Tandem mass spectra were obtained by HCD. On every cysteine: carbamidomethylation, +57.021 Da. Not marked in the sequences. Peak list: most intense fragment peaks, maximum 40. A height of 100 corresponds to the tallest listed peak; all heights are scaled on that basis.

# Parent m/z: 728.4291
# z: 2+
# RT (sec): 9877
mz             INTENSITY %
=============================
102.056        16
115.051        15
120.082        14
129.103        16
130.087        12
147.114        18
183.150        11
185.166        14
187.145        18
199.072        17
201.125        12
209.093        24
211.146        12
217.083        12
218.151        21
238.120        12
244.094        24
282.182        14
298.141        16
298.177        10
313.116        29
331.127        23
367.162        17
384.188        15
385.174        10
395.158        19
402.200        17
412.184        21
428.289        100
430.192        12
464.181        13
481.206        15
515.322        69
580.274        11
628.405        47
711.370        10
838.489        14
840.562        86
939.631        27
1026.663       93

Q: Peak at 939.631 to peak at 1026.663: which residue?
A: Gap: 87.032 | Match: serine (S) | Residue mass: 87.032

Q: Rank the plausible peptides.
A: GGESVSVLVLSPLAK
Probability correct: 99%

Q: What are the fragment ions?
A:
m/z 147.114: y1
m/z 218.151: y2
m/z 428.289: y4
m/z 515.322: y5
m/z 628.405: y6
m/z 840.562: y8
m/z 939.631: y9
m/z 1026.663: y10
m/z 115.051: b2
m/z 244.094: b3
m/z 331.127: b4
m/z 430.192: b5
m/z 129.103: y1-H2O
m/z 130.087: y1-NH3
m/z 201.125: y2-NH3
m/z 313.116: b4-H2O
m/z 412.184: b5-H2O
m/z 711.370: b8-H2O
m/z 402.200: a5
m/z 183.150: int PL-CO
m/z 199.072: int ES-H2O
m/z 211.146: int PL
m/z 217.083: int ES
m/z 282.182: int PLA
m/z 298.177: int LSP
m/z 102.056: imm. E